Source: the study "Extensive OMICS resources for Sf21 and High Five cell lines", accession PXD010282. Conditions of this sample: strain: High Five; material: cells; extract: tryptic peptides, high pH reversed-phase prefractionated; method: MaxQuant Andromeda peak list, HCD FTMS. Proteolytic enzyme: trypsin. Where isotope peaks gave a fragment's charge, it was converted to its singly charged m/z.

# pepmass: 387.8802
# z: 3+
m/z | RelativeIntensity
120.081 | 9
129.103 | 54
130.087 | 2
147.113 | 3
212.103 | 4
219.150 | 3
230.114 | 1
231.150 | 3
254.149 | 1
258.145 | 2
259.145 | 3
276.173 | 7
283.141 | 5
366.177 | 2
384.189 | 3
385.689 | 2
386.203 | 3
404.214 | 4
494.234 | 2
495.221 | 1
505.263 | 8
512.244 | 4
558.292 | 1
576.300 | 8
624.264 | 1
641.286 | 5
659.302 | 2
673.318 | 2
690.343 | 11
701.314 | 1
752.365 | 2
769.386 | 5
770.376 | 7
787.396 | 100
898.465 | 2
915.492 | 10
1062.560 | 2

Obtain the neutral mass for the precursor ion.
The expression (m/z − 1.00728) × 3 evaluates to 1160.619 Da.

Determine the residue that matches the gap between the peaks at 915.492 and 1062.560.
Difference 147.068, in line with phenylalanine (F) (residue mass 147.068).

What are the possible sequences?
#1 VFKPNATQEK - 99%

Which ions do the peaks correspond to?
120.081: immonium F
129.103: y1-18
130.087: y1-17
147.113: y1
212.103: PN internal
219.150: a2
230.114: TQ internal
258.145: y2-18
276.173: FK internal
283.141: PNA internal
384.189: PNAT internal
385.689: y7-17(2+)
386.203: y3-18
404.214: y3
505.263: y4
512.244: PNATQ internal
558.292: y5-18
576.300: y5
641.286: PNATQE internal
673.318: y6-17
690.343: y6
769.386: y7-18
770.376: y7-17
787.396: y7
898.465: y8-17
915.492: y8
1062.560: y9

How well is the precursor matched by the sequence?
Calculated m/z: 387.8803; error: -0.2 ppm.

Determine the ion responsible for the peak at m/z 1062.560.
m/z: 1062.560 | Ion: y9 | Description: the last 9 residues (FKPNATQEK), charge 1+